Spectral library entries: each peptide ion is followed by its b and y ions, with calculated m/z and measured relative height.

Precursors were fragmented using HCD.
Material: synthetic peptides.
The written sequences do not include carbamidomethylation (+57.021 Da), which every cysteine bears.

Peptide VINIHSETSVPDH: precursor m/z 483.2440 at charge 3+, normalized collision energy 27
(618.286,100) "y11^2",(368.156,60) "y3",(674.828,53) "y12^2",(504.723,34) "y9^2",(156.077,23) "y1",
(213.160,18) "b2",(871.379,13) "y8",(561.265,8) "y10^2",(1008.438,7) "y9",(655.305,6) "y6",
(467.225,5) "y4",(271.104,4) "y2",(554.257,4) "y5",(981.500,4) "b9",(327.203,3) "b3",
(784.347,3) "y7",(793.420,2) "b7",(184.582,1) "y3^2",(894.468,1) "b8"

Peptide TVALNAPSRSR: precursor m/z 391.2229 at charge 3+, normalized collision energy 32
(486.273,100) "y9^2",(450.754,19) "y8^2",(394.212,13) "y7^2",(201.123,12) "b2",(337.191,7) "y6^2",
(535.807,7) "y10^2",(602.337,7) "y5",(175.119,6) "y1",(301.672,5) "y5^2",(787.417,3) "y7",
(262.151,2) "y2",(272.160,2) "b3",(673.374,2) "y6"

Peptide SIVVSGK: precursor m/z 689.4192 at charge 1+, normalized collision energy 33
(300.192,100) "b3",(291.166,95) "y3",(201.123,66) "b2",(390.235,61) "y4",(489.303,29) "y5",
(204.134,21) "y2",(399.260,16) "b4",(147.113,10) "y1",(486.292,5) "b5",(543.314,2) "b6"

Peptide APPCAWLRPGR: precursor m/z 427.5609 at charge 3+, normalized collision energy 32
(556.793,100) "y9^2",(508.266,13) "y8^2",(175.119,8) "y1",(169.097,6) "b2",(329.193,6) "y3",
(428.251,4) "y7^2",(605.319,4) "y10^2",(392.732,1) "y6^2",(855.495,1) "y7"

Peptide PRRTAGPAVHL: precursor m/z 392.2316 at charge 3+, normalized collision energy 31
(404.233,100) "b8^2",(453.767,69) "b9^2",(269.161,22) "y2",(807.458,13) "b8",(522.297,11) "b10^2",
(132.102,8) "y1",(368.714,8) "b7^2",(320.188,5) "b6^2",(368.229,5) "y3",(439.266,3) "y4",
(906.527,3) "b9",(268.663,2) "y5^2",(536.319,2) "y5",(593.341,2) "y6",(736.421,2) "b7",
(254.161,1) "b2",(256.159,1) "b4^2"

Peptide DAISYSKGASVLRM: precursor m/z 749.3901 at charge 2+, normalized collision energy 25
(599.816,100) "y11^2",(733.403,98) "y7",(948.530,68) "y9",(1198.625,60) "y11",(656.358,59) "y12^2",
(691.877,48) "y13^2",(674.865,43) "b13^2",(861.497,43) "y8",(1111.593,30) "y10",(300.155,27) "b3",
(387.187,25) "b4",(556.300,22) "y10^2",(605.344,14) "y5",(637.283,14) "b6",(676.381,14) "y6",
(187.071,12) "b2",(474.768,12) "y9^2",(893.436,12) "b9",(419.243,8) "y3",(518.312,8) "y4",
(306.159,6) "y2",(765.378,6) "b7"